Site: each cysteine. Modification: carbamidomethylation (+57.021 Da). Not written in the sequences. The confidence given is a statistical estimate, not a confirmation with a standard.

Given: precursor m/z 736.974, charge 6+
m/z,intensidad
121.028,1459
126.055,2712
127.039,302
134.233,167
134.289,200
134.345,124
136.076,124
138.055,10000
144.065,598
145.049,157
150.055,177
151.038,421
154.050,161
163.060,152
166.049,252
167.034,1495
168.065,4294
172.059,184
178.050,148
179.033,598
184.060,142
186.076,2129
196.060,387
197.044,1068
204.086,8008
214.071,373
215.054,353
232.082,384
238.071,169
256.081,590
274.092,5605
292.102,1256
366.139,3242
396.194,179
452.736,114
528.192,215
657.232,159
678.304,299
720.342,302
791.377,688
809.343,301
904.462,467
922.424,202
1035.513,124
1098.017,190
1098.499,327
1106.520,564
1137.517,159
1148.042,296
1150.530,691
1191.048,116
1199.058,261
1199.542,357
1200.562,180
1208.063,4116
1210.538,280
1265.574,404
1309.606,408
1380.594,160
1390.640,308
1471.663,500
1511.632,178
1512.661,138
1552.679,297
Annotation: 720.342 is b7, 791.377 is b8 +A, 396.194 is b8++, 904.462 is b9 +L, 452.736 is b9++, 1035.513 is b10 +M, 1150.530 is b11 +D, 138.055 is oxonium HexNAc fragment, 144.065 is oxonium HexNAc fragment, 168.065 is oxonium HexNAc-2H2O, 186.076 is oxonium HexNAc-H2O, 204.086 is oxonium HexNAc, 274.092 is oxonium NeuAc-H2O, 292.102 is oxonium NeuAc, 366.139 is oxonium HexHexNAc, 528.192 is oxonium Hex2HexNAc, 657.232 is oxonium HexHexNAcNeuAc, 1106.520 is Y0++, 1208.063 is Y1++, 1309.606 is Y2++, 1552.679 is Y5++, 136.076 is imm. Y
Assignment: YRGTAGNALMDGASQLMGEN[Glycan:HexNAc4Hex5NeuAc2]R (confidence 0.90)
PTMs: an N-glycan of composition HexNAc4Hex5NeuAc2 on N20
Calculated mass: 4415.7885 Da
Cleavages seen: 5 of 20
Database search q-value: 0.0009
From protein: Fibrinogen beta chain (FGB, P02675)
Neutral mass: 4415.800 Da

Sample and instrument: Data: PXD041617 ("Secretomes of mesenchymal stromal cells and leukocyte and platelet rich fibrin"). Taxonomy: Homo sapiens. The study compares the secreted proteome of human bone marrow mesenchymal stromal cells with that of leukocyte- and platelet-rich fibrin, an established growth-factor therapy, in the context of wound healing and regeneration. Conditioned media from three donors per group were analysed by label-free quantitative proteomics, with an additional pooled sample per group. Digestion was done with trypsin. Which instrument and fragmentation? LTQ Orbitrap Elite and HCD.